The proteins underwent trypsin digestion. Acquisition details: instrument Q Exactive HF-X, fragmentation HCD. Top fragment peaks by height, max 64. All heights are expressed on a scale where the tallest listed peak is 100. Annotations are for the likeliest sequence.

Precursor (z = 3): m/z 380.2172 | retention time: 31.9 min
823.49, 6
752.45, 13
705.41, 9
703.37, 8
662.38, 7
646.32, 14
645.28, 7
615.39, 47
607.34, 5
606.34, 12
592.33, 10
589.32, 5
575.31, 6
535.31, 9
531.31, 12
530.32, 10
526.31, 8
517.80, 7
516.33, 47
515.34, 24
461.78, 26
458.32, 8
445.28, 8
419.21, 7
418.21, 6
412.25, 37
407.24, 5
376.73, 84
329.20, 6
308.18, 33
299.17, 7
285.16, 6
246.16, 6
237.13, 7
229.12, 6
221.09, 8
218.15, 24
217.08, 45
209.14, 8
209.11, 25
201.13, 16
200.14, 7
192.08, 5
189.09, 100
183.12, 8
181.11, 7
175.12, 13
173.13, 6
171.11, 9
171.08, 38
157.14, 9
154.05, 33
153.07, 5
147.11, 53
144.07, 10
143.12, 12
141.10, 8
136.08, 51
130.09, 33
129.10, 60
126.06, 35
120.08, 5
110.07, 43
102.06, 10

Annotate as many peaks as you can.
y1+ (147.11), y2+ (218.15), y4+ (445.28), y5+ (516.33), y6+ (615.39), y7+ (752.45), y7++ (376.73), y8+ (823.49), y8++ (412.25), y9++ (461.78), y10++ (526.31), b2+ (217.08), y1-H2O+ (129.10), y1-NH3+ (130.09), y2-H2O+ (200.14), y2-NH3+ (201.13), a2+ (189.09), int(VA-CO) (143.12), int(VA) (171.11), int(AH-CO) (181.11), int(AH) (209.11), int(EV) (229.12), int(VAN) (285.16), int(ANL) (299.17), int(VAH) (308.18), int(VAHV) (407.24), imm(E) (102.06), imm(H) (110.07)

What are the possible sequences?
#1 SEVAHVANLAK, probability 99%

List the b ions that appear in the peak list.
b2.

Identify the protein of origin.
Aspartyl/glutamyl-tRNA(Asn/Gln) amidotransferase subunit C (gatC, A0AB35G1W9, Leuconostoc gelidum), residues 9 to 19.